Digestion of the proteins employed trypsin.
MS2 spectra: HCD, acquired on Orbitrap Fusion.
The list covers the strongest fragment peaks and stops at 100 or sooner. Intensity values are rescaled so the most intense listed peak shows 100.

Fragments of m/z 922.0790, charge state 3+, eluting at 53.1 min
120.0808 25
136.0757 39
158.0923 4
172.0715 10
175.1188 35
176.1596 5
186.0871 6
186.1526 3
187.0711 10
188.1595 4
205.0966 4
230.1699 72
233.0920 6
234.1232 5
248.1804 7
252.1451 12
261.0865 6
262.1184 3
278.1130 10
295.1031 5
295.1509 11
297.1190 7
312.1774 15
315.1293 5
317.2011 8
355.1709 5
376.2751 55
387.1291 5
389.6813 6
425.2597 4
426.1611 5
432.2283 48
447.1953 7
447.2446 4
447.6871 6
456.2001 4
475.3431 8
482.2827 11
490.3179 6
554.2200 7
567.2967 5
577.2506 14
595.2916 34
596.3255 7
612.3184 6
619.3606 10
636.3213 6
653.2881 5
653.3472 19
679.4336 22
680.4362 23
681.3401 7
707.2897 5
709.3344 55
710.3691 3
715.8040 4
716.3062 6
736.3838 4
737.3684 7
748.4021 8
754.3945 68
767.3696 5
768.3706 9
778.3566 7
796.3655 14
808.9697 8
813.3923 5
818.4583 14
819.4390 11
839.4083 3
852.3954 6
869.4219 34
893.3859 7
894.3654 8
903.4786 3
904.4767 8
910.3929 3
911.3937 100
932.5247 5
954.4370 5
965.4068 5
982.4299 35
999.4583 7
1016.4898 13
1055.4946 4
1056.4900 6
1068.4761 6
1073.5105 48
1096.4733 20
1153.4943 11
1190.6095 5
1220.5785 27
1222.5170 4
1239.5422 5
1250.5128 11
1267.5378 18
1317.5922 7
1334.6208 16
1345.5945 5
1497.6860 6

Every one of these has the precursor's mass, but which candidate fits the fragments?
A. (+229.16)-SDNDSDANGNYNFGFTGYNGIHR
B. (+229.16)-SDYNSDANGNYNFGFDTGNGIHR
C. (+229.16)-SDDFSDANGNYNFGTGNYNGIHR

Answer: B ((+229.16)-SDYNSDANGNYNFGFDTGNGIHR).

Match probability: 99%
Identified fragments:
120.0808: immonium F
136.0757: immonium Y
158.0923: y1-NH3
172.0715: internal NG
175.1188: y1
186.0871: internal AN
187.0711: internal DA
205.0966: internal FG
230.1699: whole tag
234.1232: internal NF-CO
262.1184: internal NF
278.1130: internal YN
295.1509: y2-NH3
312.1774: y2
317.2011: b1
425.2597: y3
432.2283: b2
482.2827: y4
567.2967: a3
595.2916: b3
596.3255: y5
636.3213: y6-NH3
653.3472: y6
681.3401: a4
709.3344: b4
736.3838: y7-H2O
737.3684: y7-NH3
754.3945: y7
768.3706: a5
778.3566: b5-H2O
796.3655: b5
852.3954: y8-NH3
869.4219: y8
893.3859: b6-H2O
894.3654: b6-NH3
911.3937: b6
954.4370: a7
965.4068: b7-NH3
982.4299: b7
999.4583: y9-NH3
1016.4898: y9
1055.4946: y10-H2O
1056.4900: y10-NH3
1068.4761: a8
1073.5105: y10
1096.4733: b8
1153.4943: b9
1220.5785: y11
1239.5422: a10
1250.5128: b10-NH3
1267.5378: b10
1317.5922: y12-NH3
1334.6208: y12
1497.6860: y13